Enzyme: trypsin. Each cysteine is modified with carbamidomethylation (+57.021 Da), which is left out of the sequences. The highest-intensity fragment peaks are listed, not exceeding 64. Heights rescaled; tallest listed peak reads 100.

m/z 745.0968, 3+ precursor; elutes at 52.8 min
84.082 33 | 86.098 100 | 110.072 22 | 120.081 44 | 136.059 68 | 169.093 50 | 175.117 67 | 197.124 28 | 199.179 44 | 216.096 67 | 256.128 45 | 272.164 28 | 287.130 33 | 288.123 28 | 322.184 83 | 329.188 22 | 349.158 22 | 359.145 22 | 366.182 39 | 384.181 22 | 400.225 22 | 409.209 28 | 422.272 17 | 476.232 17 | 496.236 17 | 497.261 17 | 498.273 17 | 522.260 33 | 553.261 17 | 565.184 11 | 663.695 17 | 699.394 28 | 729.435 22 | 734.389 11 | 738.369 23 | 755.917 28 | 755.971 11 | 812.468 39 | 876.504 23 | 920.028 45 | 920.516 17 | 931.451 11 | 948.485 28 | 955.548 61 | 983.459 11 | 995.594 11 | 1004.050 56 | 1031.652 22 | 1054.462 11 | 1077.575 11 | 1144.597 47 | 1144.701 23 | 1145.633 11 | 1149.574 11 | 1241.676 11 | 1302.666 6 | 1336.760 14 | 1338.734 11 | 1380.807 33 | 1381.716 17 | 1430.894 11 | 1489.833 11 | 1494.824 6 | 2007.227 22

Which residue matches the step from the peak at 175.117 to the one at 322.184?
Observed 147.067, residue mass 147.068, matched to phenylalanine (F).

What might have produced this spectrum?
{"LIPASQILPRPVPLSEAEFR": "99%"}

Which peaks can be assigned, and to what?
175.117  y1 +R
322.184  y2 +F
522.260  y4 +AE
738.369  y6 +SE
948.485  y8 +PL
1144.597  y10 +PV
699.394  y12 2+ +PR
755.917  y13 2+ +L
812.468  y14 2+ +I
876.504  y15 2+ +Q
920.028  y16 2+ +S
955.548  y17 2+ +A
1004.050  y18 2+ +P
931.451  y8-NH3
199.179  a2
216.096  int(SQ)
256.128  int(PAS)
288.123  int(SEA)
329.188  int(SQI)
400.225  int(ASQI)
86.098  imm. L/I
120.081  imm. F
920.516  y16 2+ isotope

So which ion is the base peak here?
For m/z 86.098, the assignment is imm. L/I: the immonium ion of leucine or isoleucine.

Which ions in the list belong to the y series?
y1, y2, y4, y6, y8, y10, y12, y13, y14, y15, y16, y17 and y18.

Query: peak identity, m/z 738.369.
The ion y6 accounts for m/z 738.369: the last 6 residues (SEAEFR), charge 1+.

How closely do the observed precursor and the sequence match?
Theoretical m/z = 745.0950, thus error = +2.5 ppm.